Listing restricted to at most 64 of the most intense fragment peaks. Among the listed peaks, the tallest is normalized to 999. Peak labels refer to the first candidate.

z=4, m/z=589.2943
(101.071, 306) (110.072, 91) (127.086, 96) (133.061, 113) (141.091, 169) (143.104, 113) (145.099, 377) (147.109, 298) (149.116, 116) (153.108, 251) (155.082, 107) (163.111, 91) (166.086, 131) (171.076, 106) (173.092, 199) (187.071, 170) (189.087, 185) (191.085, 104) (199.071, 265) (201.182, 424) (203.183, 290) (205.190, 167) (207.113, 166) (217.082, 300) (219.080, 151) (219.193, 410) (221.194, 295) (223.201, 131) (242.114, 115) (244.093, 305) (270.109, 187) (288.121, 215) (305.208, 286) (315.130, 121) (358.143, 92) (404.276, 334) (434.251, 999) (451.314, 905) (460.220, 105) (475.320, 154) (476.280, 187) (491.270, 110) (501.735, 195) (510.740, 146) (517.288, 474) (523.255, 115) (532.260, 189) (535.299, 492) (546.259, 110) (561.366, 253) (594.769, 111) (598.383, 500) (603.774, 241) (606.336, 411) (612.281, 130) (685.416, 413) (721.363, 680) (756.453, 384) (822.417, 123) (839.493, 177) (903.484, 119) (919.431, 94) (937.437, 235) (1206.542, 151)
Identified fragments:
mz,ion
451.314,y(1) +K(itraq8)
598.383,y(2) +F
685.416,y(3) +S
756.453,y(4) +A
903.484,y(5) +M(ox)
434.251,b(1) +(itraq8)-E
535.299,b(2) +T
606.336,b(3) +A
721.363,b(4) +D
822.417,b(5) +T
937.437,b(6) +D
839.493,y(5)-CH4SO
517.288,b(2)-H2O
919.431,b(6)-H2O
1206.542,b(9)-H2O
315.130,ADQ internal
101.071,Imm-Q
305.208,whole tag
Assignment: (itraq8)-ETADTDTADQVM(ox)ASFK(itraq8), probability 99%
PTMs: an iTRAQ 8-plex tag on the N-terminus, oxidation on M12 and an iTRAQ 8-plex tag on K16
Theoretical neutral mass: 2353.1569 Da
Explained intensity: 44%
Backbone bonds with an ion: 11 of 15
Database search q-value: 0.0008
Neutral mass: 2353.148 Da
Residues whose order the peaks leave open: T7-V11

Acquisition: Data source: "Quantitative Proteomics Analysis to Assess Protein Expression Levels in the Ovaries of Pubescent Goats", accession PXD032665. Sample from Capra hircus. Recorded for this sample: strain: Anhui white goat; material: ovary; itraq mix: prepubertal and pubertal ovaries. Enzyme: trypsin. The instrument in this experiment was Q Exactive HF.